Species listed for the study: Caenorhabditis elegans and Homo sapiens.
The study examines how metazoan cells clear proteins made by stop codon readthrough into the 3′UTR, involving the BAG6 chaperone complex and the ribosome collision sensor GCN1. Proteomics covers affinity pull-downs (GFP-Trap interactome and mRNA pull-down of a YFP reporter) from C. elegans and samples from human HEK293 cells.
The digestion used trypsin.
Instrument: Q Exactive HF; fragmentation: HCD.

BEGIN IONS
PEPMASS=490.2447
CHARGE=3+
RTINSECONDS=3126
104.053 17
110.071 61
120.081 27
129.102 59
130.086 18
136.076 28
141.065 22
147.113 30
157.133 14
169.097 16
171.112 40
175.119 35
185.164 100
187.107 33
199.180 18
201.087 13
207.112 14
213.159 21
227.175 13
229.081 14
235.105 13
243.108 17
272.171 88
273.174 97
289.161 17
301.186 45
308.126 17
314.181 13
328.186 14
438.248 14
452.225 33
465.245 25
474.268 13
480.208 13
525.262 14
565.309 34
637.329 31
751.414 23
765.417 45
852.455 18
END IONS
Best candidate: GGAGVGSMTK[Carboxymethyl]IYGGR (confidence 75%)
Neutral mass: 1467.712 Da
Fragment assignments: 175.119 y1; 289.161 y3; 452.225 y4; 565.309 y5; 751.414 y6; 852.455 y7; 243.108 b4; 104.053 imm(M); 136.076 imm(Y)